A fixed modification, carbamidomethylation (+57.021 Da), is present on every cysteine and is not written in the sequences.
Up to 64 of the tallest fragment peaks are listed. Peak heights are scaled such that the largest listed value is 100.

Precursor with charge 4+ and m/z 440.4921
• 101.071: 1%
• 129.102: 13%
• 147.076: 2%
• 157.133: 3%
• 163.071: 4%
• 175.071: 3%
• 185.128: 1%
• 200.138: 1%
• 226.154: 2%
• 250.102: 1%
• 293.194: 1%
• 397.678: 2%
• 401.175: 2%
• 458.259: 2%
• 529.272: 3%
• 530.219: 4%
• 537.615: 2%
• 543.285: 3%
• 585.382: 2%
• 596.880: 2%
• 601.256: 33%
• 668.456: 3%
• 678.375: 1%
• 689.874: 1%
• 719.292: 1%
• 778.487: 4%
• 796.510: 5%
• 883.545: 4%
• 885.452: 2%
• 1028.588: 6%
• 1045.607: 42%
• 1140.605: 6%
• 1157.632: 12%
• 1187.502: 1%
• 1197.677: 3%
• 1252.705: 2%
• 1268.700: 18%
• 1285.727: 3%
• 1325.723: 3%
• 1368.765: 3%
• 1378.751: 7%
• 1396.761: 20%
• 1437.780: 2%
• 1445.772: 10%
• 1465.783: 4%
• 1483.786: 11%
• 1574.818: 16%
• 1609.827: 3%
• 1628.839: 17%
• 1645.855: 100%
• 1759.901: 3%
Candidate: IAEERDKRLAAKQSSG (prob. 90%)
Modified residues: none | Bonds covered: 6 of 15 | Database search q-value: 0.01 | Observed mass: 1757.939 Da
Assignments: {"Imm-Q": 101.071, "internal SS-28": 147.076, "a_2": 157.133, "y_2": 163.071, "internal SS": 175.071, "b_2": 185.128, "internal AK": 200.138, "y_3": 250.102, "internal ERD": 401.175, "internal ERDK": 529.272, "internal EERD": 530.219, "y_10-17": 1028.588, "y_10": 1045.607, "y_13": 1445.772, "y_14": 1574.818, "y_15-17": 1628.839, "y_15": 1645.855}

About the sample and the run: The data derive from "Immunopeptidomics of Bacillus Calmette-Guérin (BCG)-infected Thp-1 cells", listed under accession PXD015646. Sample details: organism: Homo sapiens infected with Mycobacterium bovis BCG; strain: THP-1; material: macrophage-like cells (PMA-differentiated); treatment: infection with BCG-GFP; extract: HLA class I-bound peptides (W6/32 immunoprecipitation); fraction: pooled odd HPLC fractions. Enzyme field: none; sample not digested. Source instrument: Orbitrap Fusion Lumos.